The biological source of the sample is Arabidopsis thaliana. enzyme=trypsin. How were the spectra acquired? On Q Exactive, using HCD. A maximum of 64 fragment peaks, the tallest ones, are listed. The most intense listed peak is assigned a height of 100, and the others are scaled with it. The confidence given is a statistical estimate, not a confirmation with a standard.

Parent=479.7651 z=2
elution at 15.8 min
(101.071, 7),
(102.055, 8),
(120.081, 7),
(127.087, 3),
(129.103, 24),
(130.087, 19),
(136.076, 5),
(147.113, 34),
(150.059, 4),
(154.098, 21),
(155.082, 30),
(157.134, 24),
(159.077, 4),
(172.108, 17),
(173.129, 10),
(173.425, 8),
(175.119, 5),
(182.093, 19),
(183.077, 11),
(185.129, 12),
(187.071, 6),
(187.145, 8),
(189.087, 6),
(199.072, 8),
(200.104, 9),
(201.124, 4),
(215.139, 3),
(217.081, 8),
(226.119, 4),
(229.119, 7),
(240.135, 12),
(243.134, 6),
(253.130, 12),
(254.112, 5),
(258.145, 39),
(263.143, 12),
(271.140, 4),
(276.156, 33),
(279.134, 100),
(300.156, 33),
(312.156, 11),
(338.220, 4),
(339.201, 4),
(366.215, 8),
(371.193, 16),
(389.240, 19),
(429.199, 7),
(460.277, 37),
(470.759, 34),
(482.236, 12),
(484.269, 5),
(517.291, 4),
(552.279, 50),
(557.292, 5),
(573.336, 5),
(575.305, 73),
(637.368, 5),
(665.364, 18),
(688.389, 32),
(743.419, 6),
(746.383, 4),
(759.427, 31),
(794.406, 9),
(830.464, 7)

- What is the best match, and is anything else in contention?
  {"QAALDALEK": "almost certain"}

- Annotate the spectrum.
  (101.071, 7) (a1),
(102.055, 8) (E immonium),
(120.081, 7) (?),
(127.087, 3) (?),
(129.103, 24) (y1-H2O),
(130.087, 19) (y1-NH3),
(136.076, 5) (?),
(147.113, 34) (y1),
(150.059, 4) (?),
(154.098, 21) (?),
(155.082, 30) (?),
(157.134, 24) (AL-CO internal),
(159.077, 4) (DA-CO internal),
(172.108, 17) (a2),
(173.129, 10) (?),
(173.425, 8) (?),
(175.119, 5) (?),
(182.093, 19) (b2-H2O),
(183.077, 11) (b2-NH3),
(185.129, 12) (AL internal),
(187.071, 6) (DA internal),
(187.145, 8) (?),
(189.087, 6) (?),
(199.072, 8) (?),
(200.104, 9) (b2),
(201.124, 4) (LD-CO internal),
(215.139, 3) (LE-CO internal),
(217.081, 8) (?),
(226.119, 4) (?),
(229.119, 7) (LD internal),
(240.135, 12) (?),
(243.134, 6) (LE internal),
(253.130, 12) (b3-H2O),
(254.112, 5) (b3-NH3),
(258.145, 39) (y2-H2O),
(263.143, 12) (?),
(271.140, 4) (b3),
(276.156, 33) (y2),
(279.134, 100) (?),
(300.156, 33) (ALD internal),
(312.156, 11) (?),
(338.220, 4) (?),
(339.201, 4) (?),
(366.215, 8) (b4-H2O),
(371.193, 16) (AALD internal),
(389.240, 19) (y3),
(429.199, 7) (DALE internal),
(460.277, 37) (y4),
(470.759, 34) (precursor-H2O++),
(482.236, 12) (?),
(484.269, 5) (?),
(517.291, 4) (?),
(552.279, 50) (b6-H2O),
(557.292, 5) (y5-H2O),
(573.336, 5) (?),
(575.305, 73) (y5),
(637.368, 5) (?),
(665.364, 18) (b7-H2O),
(688.389, 32) (y6),
(743.419, 6) (?),
(746.383, 4) (?),
(759.427, 31) (y7),
(794.406, 9) (b8-H2O),
(830.464, 7) (y8)

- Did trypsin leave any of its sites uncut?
  The peptide contains none.

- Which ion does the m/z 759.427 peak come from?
  m/z 759.427 corresponds to y7, i.e. the last 7 residues (ALDALEK), charge 1+.

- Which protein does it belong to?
  Ribonuclease TUDOR 1 (TSN1, Q8VZG7), residues 947 to 955 (not unique: other genes encoding it, 4).

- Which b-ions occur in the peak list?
  b2 and b3.